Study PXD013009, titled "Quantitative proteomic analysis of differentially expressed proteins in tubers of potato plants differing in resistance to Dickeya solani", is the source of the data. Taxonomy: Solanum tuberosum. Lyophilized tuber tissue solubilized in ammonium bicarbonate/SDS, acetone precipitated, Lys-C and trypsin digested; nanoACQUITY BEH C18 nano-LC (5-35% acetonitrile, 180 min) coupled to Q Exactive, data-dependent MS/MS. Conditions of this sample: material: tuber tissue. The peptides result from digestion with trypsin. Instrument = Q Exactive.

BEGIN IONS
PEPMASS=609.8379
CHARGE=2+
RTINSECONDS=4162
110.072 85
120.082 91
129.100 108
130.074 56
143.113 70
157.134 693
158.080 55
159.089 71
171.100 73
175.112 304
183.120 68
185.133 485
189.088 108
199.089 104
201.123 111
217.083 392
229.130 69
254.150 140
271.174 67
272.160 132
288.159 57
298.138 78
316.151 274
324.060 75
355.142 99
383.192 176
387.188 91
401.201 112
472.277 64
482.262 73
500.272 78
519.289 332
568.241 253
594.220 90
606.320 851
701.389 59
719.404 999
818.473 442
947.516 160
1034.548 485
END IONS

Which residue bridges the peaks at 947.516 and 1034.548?
Delta = 87.032; match: serine (S) (residue mass 87.032).

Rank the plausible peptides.
ALSEVISGSLSR - 99%

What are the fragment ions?
y7 = 719.404 | y6 = 606.320 | a2 = 157.134 | y10 = 1034.548 | y8 = 818.473 | SE internal = 217.083 | y5 = 519.289 | SEV internal = 316.151 | b4-H2O = 383.192 | y9 = 947.516 | b3-H2O = 254.150 | b3 = 272.160 | b4 = 401.201 | LS internal = 201.123 | SE-CO internal = 189.088 | b5 = 500.272 | SEV-H2O internal = 298.138 | b5-H2O = 482.262 | a5 = 472.277 | y7-H2O = 701.389

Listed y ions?
y5, y6, y7, y8, y9 and y10.